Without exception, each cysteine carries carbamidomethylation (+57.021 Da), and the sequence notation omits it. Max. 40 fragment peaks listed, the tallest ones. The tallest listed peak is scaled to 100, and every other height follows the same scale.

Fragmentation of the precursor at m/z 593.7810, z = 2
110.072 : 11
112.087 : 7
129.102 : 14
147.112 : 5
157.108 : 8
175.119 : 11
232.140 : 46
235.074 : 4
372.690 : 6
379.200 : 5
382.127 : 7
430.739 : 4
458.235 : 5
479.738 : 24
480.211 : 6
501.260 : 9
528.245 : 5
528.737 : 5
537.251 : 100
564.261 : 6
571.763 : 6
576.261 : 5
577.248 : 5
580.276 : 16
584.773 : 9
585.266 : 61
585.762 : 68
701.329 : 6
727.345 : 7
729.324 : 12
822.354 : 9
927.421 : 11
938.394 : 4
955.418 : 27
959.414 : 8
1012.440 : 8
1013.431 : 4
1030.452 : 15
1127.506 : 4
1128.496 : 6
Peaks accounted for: 585.266 [precursor-17^2], 232.140 [y2], 955.418 [b8], 1030.452 [y9], 729.324 [b6], 175.119 [y1], 110.072 [imm(H)], 927.421 [a8], 584.773 [precursor-18^2], 822.354 [y7], 959.414 [y8], 1012.440 [b9], 157.108 [y1-18], 112.087 [imm(R-17)], 480.211 [y8^2], 701.329 [a6], 458.235 [y4], 1013.431 [y9-17], 938.394 [b8-17]
Likeliest peptide: RAHGCFPEGR
Confidence: 99%
Mods: only the fixed ones | Molecular formula: C49H75N19O14S | Precursor error: +1.1 ppm | Matched intensity: 46% | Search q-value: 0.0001 | Protein: Interferon regulatory factor 2-binding protein 2 (IRF2BP2, Q7Z5L9) | Observed mass: 1185.547 Da | Stretches of unproven order: G4-F6, P7-E8

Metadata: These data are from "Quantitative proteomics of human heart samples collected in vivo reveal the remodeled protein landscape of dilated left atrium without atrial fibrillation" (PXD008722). Biological source: Homo sapiens. Experimental condition: material: right atrium biopsy; clinical group: mitral valve regurgitation; fraction: 7. Protease used: trypsin. Fragmentation by HCD; spectra measured on Q Exactive.